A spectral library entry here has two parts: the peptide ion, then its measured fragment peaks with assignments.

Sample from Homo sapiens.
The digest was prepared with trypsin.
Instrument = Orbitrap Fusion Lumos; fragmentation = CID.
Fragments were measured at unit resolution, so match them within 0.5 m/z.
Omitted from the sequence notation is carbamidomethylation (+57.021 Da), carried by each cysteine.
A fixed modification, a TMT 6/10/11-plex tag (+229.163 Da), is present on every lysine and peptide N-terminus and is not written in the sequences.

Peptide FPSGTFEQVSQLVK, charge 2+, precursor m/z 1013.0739
349.15 49 a1
376.27 56 y1
377.24 56 b1
424.50 15
475.21 17 y2
588.37 24 y3
611.69 28
691.34 26 a5
699.64 21
719.06 35
785.27 26
803.57 38 y5
820.46 15
824.86 26 y13^2+
826.20 29
851.35 20
898.47 36
954.61 16
955.80 17
960.12 17
965.46 31
978.80 17
981.09 48
995.71 48 b7
996.62 16 b7 13C
1003.90 20 precursor-18^2+
1004.82 33
1030.47 27 y7
1123.57 23 b8
1271.81 17
1306.85 27 y9
1417.75 21
1437.98 35 b11
1550.90 33 b12
1648.82 88 y13
1649.92 100 b13
1651.26 16
1868.97 15
1869.94 38
1870.60 23
Estimated confidence: confident

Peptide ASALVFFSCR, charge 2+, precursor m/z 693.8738
301.25 19 b1
388.20 16 b2
572.31 46 b4
580.64 16
591.15 16
596.68 21
598.22 20
610.75 13
615.69 16
624.04 15
644.44 22
646.51 22
648.17 17
655.20 12
661.81 43
667.14 20
671.50 65 b5
672.72 35
674.12 17
675.70 34
676.65 27
678.52 17
681.97 21
683.29 19
684.92 100 precursor-18^2+
716.31 17 y5
815.70 15
818.38 36 b6
890.92 13
909.07 13
928.55 23 y7
965.43 13 b7
1000.29 15
1086.48 38 y9
1157.52 20
1228.55 29
1229.55 49
1230.44 41
1231.67 13
1232.69 22
Estimated confidence: confident